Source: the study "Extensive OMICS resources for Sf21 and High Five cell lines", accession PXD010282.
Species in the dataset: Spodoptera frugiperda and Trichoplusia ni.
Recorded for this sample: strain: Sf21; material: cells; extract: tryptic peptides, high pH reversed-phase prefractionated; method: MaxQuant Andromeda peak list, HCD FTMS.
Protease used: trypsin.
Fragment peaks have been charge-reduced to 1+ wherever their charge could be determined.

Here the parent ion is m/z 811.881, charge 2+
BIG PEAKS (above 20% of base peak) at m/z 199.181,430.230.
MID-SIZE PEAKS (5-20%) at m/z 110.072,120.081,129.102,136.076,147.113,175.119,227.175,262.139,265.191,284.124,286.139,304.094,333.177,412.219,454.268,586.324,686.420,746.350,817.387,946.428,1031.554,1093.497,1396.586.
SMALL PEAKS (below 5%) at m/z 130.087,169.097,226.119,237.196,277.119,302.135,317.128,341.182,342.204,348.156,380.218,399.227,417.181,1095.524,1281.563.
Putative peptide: LLDGMFEAC[+57.0215]GVPADK (0.99)
Chemical formula: C70H111N17O23S2 | Calculated monoisotopic mass: 1621.7480 Da | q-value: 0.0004 | Residues the ladder does not order: G10-V11
What each peak is:
mz,ion
120.081,imm(F)
129.102,y1-H2O
130.087,y1-NH3
147.113,y1
169.097,PA internal
199.181,a2
227.175,b2
262.139,y2
277.119,FE internal
284.124,PAD internal
286.139,LDG internal
304.094,DGM internal
317.128,C[+57.0215]GV internal
333.177,y3
342.204,b3
348.156,FEA internal
399.227,b4
412.219,y4-H2O
417.181,LDGM internal
430.230,y4
586.324,y6
746.350,y7
817.387,y8
946.428,y9
1093.497,y10
1281.563,y12
1396.586,y13